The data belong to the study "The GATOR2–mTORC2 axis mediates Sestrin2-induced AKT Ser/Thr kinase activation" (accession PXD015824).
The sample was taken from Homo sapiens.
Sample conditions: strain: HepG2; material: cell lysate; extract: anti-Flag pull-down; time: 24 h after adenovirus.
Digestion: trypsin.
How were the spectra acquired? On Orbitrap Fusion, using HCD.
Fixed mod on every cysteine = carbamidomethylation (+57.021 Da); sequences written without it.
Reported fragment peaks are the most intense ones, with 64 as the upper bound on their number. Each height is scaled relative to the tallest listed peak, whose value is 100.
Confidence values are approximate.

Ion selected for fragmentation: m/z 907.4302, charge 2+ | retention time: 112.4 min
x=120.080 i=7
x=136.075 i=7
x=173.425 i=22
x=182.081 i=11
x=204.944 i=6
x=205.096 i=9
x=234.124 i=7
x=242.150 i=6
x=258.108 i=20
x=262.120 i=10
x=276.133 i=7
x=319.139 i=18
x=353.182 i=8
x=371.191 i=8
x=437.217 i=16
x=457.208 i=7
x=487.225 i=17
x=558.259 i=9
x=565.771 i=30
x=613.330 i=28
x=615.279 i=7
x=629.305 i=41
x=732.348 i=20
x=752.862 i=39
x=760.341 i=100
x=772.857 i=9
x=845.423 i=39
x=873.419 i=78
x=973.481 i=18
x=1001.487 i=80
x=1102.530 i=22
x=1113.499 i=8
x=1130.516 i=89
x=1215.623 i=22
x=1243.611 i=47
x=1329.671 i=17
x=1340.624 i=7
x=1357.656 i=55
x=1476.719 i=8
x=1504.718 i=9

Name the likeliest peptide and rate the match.
RNSEAAMLQELNFGAY
Match confidence: very high, 99%

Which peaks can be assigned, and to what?
120.080: imm(F)
136.075: imm(Y)
182.081: y1
205.096: FG internal
234.124: NF-CO internal
242.150: LQ internal
258.108: QE internal
262.120: NF internal
276.133: FGA internal
319.139: NFG internal
353.182: LQE-H2O internal
371.191: LQE internal
437.217: b8++
457.208: y4
487.225: b4
558.259: b5
565.771: b10++
629.305: b6
732.348: a7
752.862: b13++
760.341: b7
772.857: b14-NH3++
873.419: b8
1001.487: b9
1102.530: a10
1113.499: b10-NH3
1130.516: b10
1243.611: b11
1340.624: b12-NH3
1357.656: b12
1476.719: a13
1504.718: b13